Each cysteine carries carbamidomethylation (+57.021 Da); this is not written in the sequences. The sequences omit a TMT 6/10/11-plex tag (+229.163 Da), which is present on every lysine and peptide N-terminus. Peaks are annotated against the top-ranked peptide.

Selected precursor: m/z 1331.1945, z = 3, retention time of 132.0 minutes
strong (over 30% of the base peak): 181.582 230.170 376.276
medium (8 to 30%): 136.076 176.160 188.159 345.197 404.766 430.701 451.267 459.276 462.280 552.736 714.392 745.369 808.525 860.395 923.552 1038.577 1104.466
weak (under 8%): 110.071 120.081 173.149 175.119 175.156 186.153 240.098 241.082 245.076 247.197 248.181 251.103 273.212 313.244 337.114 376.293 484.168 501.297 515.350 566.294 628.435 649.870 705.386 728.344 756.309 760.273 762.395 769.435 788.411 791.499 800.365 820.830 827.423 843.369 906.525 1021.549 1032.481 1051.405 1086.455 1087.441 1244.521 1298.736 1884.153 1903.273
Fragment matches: 120.081 (immonium F), 136.076 (immonium Y), 230.170 (tag ion), 245.076 (int(ED)), 345.197 (b_1), 376.276 (y_1), 404.766 (y_4 2+), 430.701 (b_5 2+), 462.280 (y_5 2+), 501.297 (b_2), 515.350 (y_2-NH3), 552.736 (b_7 2+), 628.435 (y_3-NH3), 649.870 (y_8 2+), 705.386 (y_9-H2O 2+), 714.392 (y_9 2+), 728.344 (b_4-NH3), 745.369 (b_4), 791.499 (y_4-NH3), 808.525 (y_4), 827.423 (y_11-H2O 2+), 843.369 (b_5-NH3), 860.395 (b_5), 906.525 (y_5-NH3), 923.552 (y_5), 1021.549 (y_6-NH3), 1038.577 (y_6), 1086.455 (b_7-H2O), 1087.441 (b_7-NH3), 1104.466 (b_7), 1244.521 (b_9-H3PO4), 1298.736 (y_8)
Putative IDs:
1) DREDDEDAS[+79.9663]S[+79.9663]T[+79.9663]DEEQEEDEFLDDYIRK (more likely than not)
Observed mass: 3990.562 Da

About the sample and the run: The biological source of the sample is Plasmodium falciparum 3D7. Protease used: trypsin. Spectra were acquired by HCD fragmentation; the instrument was Orbitrap Eclipse.